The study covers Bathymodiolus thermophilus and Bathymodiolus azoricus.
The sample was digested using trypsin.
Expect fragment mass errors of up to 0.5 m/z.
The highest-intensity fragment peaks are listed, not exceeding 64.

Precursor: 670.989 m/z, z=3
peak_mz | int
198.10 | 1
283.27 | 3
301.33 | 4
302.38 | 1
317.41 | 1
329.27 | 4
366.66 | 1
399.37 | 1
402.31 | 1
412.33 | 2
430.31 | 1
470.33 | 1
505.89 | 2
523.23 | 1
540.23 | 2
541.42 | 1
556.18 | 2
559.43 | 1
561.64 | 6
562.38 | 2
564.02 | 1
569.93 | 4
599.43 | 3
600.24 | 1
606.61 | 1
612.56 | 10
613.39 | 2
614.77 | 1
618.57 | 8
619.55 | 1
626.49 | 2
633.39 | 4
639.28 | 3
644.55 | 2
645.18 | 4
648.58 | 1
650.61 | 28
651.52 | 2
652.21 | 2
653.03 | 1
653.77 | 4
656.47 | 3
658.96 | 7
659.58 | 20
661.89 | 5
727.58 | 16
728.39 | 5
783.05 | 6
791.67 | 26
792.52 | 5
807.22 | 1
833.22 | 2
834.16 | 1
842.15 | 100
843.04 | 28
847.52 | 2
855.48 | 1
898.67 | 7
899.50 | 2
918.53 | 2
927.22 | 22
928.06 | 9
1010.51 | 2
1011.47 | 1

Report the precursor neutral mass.
Applying (m/z − 1.00728) × 3 yields 2009.945 Da.

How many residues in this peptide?
It has 18 residues.

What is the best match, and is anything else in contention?
GTGITQDSIQYDVYAHSR
Conf.: 0.99

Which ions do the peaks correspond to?
b4 = 329.27, y8^2+ = 505.89, b6-H2O = 540.23, b6-H2O isotope = 541.42, y9^2+ = 569.93, y16-H2O^3+ = 612.56, y5 = 633.39, y12^2+ = 727.58, y13^2+ = 791.67, y14^2+ = 842.15, y15^2+ = 898.67, y16^2+ = 927.22

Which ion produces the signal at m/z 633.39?
The peak at m/z 633.39 belongs to y5, i.e. the last 5 residues (YAHSR), charge 1+.

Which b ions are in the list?
b4.